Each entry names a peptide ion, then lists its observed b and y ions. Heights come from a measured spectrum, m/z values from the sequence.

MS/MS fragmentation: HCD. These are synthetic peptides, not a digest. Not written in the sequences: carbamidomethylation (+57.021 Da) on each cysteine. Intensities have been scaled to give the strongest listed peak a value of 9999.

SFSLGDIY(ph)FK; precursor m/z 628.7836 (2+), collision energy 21
  147.113=300 <y1>
  235.108=5600 <b2>
  294.181=500 <y2>
  322.140=3200 <b3>
  435.224=800 <b4>
  468.217=200 <y7 2+>
  492.245=400 <b5>
  511.733=3701 <y8 2+>
  537.211=1800 <y3>
  585.268=700 <y9 2+>
  607.272=500 <b6>
  650.295=1300 <y4>
  720.356=400 <b7>
  765.322=1899 <y5>
  822.343=9999 <y6>
  935.427=2900 <y7>
  963.386=200 <b8>
  1022.459=9701 <y8>
  1110.454=100 <b9>

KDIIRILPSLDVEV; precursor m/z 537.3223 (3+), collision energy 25
  118.086=4099 <y1>
  247.129=1000 <y2>
  346.197=100 <y3>
  426.787=300 <b7 2+>
  518.829=300 <b9 2+>
  575.371=700 <b10 2+>
  632.885=8900 <b11 2+>
  682.419=8598 <b12 2+>
  746.940=9999 <b13 2+>
  852.567=500 <b7>
  1264.762=100 <b11>

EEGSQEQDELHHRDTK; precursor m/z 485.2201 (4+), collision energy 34
  147.113=2636 <y1>
  248.160=7582 <y2>
  259.092=1318 <b2>
  260.148=110 <y4 2+>
  265.140=110 <y6 3+>
  302.835=220 <y7 3+>
  316.114=330 <b3>
  328.677=1538 <y5 2+>
  345.849=220 <y8 3+>
  363.187=659 <y3>
  384.191=220 <y9 3+>
  397.207=4724 <y6 2+>
  403.146=330 <b4>
  426.878=439 <y10 3+>
  453.749=3186 <y7 2+>
  512.578=330 <y12 3+>
  518.270=3625 <y8 2+>
  519.289=2307 <y4>
  531.205=659 <b5>
  541.589=220 <y13 3+>
  564.240=110 <b14 3+>
  575.784=9999 <y9 2+>
  639.813=3845 <y10 2+>
  656.347=6264 <y5>
  660.247=220 <b6>
  704.334=4724 <y11 2+>
  768.363=659 <y12 2+>
  793.406=2527 <y6>
  906.490=549 <y7>
  1035.533=220 <y8>
  1150.560=220 <y9>

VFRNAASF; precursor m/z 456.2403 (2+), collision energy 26
  166.086=7099 <y1>
  247.144=300 <b2>
  253.118=7402 <y2>
  294.666=300 <b5 2+>
  324.155=200 <y3>
  330.185=500 <b6 2+>
  373.701=900 <b7 2+>
  403.245=300 <b3>
  517.288=300 <b4>
  588.325=1500 <b5>
  659.362=9999 <b6>
  665.337=1400 <y6>
  746.394=6699 <b7>
  812.405=1100 <y7>

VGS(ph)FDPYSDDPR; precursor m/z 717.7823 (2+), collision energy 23
  175.119=400 <y1>
  272.172=9999 <y2>
  387.199=300 <y3>
  586.191=2800 <b5>
  589.258=1000 <y5>
  752.321=400 <y6>
  849.374=5000 <y7>
  964.401=1500 <y8>
  1163.393=3899 <b10>